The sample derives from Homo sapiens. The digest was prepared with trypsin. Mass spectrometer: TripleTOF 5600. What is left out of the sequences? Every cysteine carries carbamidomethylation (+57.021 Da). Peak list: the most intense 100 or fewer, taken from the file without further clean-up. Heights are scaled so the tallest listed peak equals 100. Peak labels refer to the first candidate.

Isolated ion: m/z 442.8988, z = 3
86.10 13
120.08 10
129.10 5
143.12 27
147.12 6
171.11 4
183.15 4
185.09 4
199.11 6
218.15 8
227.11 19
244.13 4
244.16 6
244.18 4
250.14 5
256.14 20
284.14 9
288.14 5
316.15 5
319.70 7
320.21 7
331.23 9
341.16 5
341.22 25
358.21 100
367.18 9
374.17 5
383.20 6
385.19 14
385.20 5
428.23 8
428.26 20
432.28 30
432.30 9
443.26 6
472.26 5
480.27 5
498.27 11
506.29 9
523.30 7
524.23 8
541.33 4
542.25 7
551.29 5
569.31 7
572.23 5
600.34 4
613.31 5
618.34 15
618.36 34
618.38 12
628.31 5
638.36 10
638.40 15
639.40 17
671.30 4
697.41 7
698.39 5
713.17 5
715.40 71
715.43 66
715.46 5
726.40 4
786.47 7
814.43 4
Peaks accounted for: y1 147.12, y3 341.22, y3^2 171.11, y4 428.26, y5 541.33, y6 638.40, y6^2 319.70, y9^2 506.29, b3 316.15, b5 542.25, y1-H2O 129.10, b5-H2O 524.23, b6-H2O 671.30, immonium L/I 86.10, immonium F 120.08
Peptide: ESVPEFPLSPPK
Estimated probability: 0.99
PTMs: none
Formula: C62H95N13O19
Bonds covered: 7 of 11
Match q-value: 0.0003
Protein match: Stathmin (STMN1, P16949)
Position in protein: 30-41
Order not shown by the fragments: E1-V3, P4-E5